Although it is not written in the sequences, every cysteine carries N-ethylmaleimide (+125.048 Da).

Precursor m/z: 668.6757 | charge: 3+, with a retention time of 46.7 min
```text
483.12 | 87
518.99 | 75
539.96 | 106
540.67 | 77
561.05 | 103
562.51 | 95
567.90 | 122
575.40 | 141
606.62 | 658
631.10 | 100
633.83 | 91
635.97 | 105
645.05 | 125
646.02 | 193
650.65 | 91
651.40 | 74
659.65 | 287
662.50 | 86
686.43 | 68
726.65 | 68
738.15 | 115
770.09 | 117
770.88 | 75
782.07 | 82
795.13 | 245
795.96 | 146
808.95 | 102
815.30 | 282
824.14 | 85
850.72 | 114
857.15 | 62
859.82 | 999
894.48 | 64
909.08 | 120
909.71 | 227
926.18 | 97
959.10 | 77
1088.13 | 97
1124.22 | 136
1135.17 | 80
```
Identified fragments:
483.12	y5
539.96	b10²⁺
562.51	y12²⁺
606.62	y18³⁺
631.10	y13²⁺
662.50	precursor-H2O³⁺
738.15	y15²⁺
770.09	y8
795.13	y16²⁺
859.82	y17²⁺
909.71	y18²⁺
926.18	y10
1124.22	y12
1135.17	b11
Interpretation: DAVENDVHVVGVSSLAAGHK
P(correct): 99%
Mods: none
Chemical formula: C85H138N26O30
Calculated mass: 2003.0072 Da
Mass error: -1.0 ppm
Share of listed intensity explained: 52%
Observed mass: 2003.005 Da

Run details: Digestion: trypsin. Mass spectrometer Orbitrap Fusion Lumos, fragmentation CID. MS2 resolution: low (0.5 m/z tolerance).